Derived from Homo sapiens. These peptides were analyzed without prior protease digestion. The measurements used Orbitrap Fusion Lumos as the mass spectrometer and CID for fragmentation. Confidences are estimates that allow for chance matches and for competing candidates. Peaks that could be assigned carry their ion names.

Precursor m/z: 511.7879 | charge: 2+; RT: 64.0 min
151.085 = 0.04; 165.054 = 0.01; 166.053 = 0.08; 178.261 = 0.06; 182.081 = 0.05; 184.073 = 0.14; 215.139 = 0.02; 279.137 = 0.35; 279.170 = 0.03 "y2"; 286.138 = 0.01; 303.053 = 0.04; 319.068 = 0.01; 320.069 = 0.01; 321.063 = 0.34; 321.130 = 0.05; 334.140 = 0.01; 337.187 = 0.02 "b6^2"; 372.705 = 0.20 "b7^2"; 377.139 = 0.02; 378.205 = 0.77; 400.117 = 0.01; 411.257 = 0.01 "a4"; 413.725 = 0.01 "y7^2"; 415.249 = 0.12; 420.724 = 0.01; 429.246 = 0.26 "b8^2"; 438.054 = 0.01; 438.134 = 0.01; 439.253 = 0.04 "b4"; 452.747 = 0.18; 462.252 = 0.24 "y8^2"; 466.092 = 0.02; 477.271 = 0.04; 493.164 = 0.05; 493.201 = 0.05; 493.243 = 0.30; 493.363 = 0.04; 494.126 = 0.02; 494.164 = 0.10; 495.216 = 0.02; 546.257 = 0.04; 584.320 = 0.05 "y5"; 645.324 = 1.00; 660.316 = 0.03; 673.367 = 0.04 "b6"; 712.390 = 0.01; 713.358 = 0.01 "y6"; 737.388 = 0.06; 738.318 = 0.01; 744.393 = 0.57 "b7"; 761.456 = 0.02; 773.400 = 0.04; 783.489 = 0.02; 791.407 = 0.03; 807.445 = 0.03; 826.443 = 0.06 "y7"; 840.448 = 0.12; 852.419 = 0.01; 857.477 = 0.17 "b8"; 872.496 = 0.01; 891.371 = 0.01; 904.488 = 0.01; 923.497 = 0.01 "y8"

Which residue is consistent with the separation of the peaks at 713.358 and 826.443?
That is a gap of 113.085, so it matches leucine or isoleucine (L/I) (residue mass 113.084).

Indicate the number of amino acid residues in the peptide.
A total of 9 residues.

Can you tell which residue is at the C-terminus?
Phenylalanine, F.

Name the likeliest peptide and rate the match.
VPIEPHALF - 0.99
Likely also present: VADPYVVIM(ox) (2+, m/z 511.76): y1 166.053, y2 279.137, b3 286.138, y3 378.205, y4 477.271, b5 546.257, b6 645.324, y6 737.388, y7 852.419